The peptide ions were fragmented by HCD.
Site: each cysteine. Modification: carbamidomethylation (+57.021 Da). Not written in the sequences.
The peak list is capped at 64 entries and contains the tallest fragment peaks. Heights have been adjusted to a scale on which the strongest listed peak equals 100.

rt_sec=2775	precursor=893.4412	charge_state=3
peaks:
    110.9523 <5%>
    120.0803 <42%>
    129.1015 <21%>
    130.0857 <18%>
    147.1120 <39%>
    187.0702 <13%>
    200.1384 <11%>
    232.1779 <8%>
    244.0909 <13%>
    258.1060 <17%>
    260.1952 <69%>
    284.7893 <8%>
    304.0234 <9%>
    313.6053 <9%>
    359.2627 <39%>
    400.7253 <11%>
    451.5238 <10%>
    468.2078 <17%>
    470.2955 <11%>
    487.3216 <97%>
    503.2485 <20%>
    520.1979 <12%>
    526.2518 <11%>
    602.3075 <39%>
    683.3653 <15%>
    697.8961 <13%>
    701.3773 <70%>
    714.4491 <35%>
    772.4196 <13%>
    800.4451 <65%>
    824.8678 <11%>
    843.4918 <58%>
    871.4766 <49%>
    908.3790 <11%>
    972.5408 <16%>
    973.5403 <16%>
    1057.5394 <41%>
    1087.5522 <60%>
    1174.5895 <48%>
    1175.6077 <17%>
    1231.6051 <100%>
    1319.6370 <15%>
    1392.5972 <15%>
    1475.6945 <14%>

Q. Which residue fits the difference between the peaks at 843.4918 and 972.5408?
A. Here the gap is 129.0490, a match for glutamate (E) with its residue mass of 129.0426.

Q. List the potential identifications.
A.
  [Carbamyl]-RTSDVVVAGEFDQGSDEENIQVLK | 90%

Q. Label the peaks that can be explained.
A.
ion	m/z
Imm-F	120.0803
y1-H2O+	129.1015
y1-NH3+	130.0857
y1+	147.1120
int(GE)	187.0702
int(DQ)	244.0909
int(AGE)	258.1060
y2+	260.1952
y3+	359.2627
y4-NH3+	470.2955
y4+	487.3216
int(EFDQ)	520.1979
y6+	714.4491
y7+	843.4918
y8+	972.5408
y8+ 13C	973.5403
b10+	1057.5394
y9+	1087.5522
y10+	1174.5895
y11+	1231.6051
b12+	1319.6370

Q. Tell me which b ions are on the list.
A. b10 and b12.

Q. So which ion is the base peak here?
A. m/z 1231.6051 is identified as y11+, representing the last 11 residues (GSDEENIQVLK), charge 1+.